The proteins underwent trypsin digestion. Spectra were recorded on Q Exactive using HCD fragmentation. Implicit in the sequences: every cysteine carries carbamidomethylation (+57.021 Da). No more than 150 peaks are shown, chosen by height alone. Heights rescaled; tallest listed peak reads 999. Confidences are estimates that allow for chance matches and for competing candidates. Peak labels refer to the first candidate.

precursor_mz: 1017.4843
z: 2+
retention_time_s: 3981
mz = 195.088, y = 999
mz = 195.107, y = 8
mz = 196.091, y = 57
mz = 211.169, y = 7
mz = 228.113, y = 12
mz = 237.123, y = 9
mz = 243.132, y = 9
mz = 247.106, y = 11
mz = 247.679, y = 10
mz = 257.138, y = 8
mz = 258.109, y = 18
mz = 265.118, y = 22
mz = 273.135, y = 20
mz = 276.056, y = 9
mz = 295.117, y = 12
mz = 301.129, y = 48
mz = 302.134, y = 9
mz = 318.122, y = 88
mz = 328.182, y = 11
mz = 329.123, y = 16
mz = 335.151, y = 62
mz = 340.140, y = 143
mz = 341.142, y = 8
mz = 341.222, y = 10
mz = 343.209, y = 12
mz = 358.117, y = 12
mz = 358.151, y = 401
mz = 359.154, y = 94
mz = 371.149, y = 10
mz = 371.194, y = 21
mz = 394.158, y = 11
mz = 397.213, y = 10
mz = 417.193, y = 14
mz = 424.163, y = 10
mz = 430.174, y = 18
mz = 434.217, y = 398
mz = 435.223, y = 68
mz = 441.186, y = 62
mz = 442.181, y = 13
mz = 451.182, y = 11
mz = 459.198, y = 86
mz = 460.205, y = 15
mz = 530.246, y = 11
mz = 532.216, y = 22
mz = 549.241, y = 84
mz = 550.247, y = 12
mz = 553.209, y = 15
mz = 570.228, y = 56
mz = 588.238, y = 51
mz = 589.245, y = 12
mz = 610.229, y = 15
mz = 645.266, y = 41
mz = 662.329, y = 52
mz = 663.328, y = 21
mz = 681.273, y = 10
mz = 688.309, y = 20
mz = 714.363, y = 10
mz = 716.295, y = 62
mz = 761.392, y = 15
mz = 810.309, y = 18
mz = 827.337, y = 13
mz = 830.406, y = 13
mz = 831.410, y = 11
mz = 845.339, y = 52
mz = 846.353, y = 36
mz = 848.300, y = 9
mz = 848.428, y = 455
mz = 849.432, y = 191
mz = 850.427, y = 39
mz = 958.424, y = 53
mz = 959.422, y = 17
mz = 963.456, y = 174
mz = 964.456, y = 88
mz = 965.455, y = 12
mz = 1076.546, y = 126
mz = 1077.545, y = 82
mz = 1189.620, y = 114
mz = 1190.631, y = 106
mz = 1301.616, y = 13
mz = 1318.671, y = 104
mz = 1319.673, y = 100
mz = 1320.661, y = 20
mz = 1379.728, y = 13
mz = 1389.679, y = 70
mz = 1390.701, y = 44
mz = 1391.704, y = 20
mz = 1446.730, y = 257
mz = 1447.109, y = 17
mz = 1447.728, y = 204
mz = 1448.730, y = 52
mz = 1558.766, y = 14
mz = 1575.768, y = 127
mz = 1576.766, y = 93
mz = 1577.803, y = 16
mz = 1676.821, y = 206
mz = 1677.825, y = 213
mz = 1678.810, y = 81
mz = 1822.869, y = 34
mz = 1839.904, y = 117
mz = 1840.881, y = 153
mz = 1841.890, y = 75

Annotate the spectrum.
335.15 is y(2) +CR | 434.22 is y(3) +V | 549.24 is y(4) +D | 662.33 is y(5) +L | 761.39 is y(6) +V | 848.43 is y(7) +S | 963.46 is y(8) +D | 1076.55 is y(9) +I | 1189.62 is y(10) +L | 1318.67 is y(11) +E | 1389.68 is y(12) +A | 1446.73 is y(13) +G | 1575.77 is y(14) +E | 1676.82 is y(15) +T | 1839.90 is y(16) +Y | 195.09 is b(2) +GH | 358.15 is b(3) +Y | 459.20 is b(4) +T | 588.24 is b(5) +E | 645.27 is b(6) +G | 716.30 is b(7) +A | 845.34 is b(8) +E | 958.42 is b(9) +L | 318.12 is y(2)-NH3 | 417.19 is y(3)-NH3 | 532.22 is y(4)-NH3 | 830.41 is y(7)-H2O | 1301.62 is y(11)-NH3 | 1558.77 is y(14)-NH3 | 1822.87 is y(16)-NH3 | 340.14 is b(3)-H2O | 441.19 is b(4)-H2O | 570.23 is b(5)-H2O | 827.34 is b(8)-H2O | 688.31 is a(7) | 237.12 is internal YT-CO | 243.13 is internal EL | 247.11 is internal YT-H2O | 258.11 is internal EGA | 265.12 is internal YT | 273.14 is internal HY-CO | 301.13 is internal HY | 302.13 is internal DSV | 359.15 is internal TEGA | 371.19 is internal GAEL | 394.16 is internal YTE | 451.18 is internal YTEG | 196.09 is b(2) 13C | 341.14 is b(3)-H2O 13C | 435.22 is y(3) 13C | 460.21 is b(4) 13C | 550.25 is y(4) 13C | 589.25 is b(5) 13C | 663.33 is y(5) 13C | 831.41 is y(7)-H2O 13C | 849.43 is y(7) 13C | 959.42 is b(9) 13C | 964.46 is y(8) 13C | 965.46 is y(8) 13C2 | 1077.55 is y(9) 13C | 1190.63 is y(10) 13C | 1319.67 is y(11) 13C | 1447.73 is y(13) 13C | 1448.73 is y(13) 13C2 | 1576.77 is y(14) 13C | 1677.83 is y(15) 13C

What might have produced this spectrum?
GHYTEGAELIDSVLDVCR (prob. 0.99)

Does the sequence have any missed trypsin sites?
No missed cleavages.

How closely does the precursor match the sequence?
Using the theoretical m/z of 1017.4835, one obtains an error of +0.8 ppm.